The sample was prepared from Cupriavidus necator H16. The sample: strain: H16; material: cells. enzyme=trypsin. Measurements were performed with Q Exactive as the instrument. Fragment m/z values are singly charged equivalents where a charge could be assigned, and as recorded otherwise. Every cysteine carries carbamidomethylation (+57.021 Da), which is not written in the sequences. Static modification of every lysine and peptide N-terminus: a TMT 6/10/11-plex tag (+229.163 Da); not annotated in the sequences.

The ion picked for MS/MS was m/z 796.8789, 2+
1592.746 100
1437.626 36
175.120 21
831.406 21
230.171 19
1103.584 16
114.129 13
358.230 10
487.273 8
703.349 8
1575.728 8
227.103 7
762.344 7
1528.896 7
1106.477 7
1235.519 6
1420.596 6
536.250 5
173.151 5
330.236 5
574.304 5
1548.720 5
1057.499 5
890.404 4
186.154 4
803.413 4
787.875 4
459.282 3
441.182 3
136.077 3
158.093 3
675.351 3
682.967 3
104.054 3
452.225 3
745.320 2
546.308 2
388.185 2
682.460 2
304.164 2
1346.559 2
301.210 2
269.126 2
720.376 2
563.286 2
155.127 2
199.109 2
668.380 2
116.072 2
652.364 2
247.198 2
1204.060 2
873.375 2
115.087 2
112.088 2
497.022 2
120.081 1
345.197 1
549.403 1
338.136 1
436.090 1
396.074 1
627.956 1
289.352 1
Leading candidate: QESEQPEMTER (confidence 99%)
Mods: only the fixed ones | Calculated mass: 1591.7351 Da | Precursor mass error: +5.1 ppm | Matched intensity: 63% | Bond coverage: 8 of 10 | Neutral mass: 1591.743 Da
Matched peaks:
104.054 → imm(M)
112.088 → imm(R-NH3)
158.093 → y1-NH3+
175.120 → y1+
230.171 → cleaved tag
304.164 → y2+
330.236 → a1+
358.230 → b1+
388.185 → y3-NH3+
459.282 → a2+
487.273 → b2+
536.250 → y4+
546.308 → a3+
574.304 → b3+
675.351 → a4+
703.349 → b4+
745.320 → y6-NH3+
762.344 → y6+
787.875 → precursor-H2O++
803.413 → a5+
831.406 → b5+
873.375 → y7-NH3+
890.404 → y7+
1057.499 → b7+
1106.477 → y9+
1235.519 → y10+
1592.746 → precursor+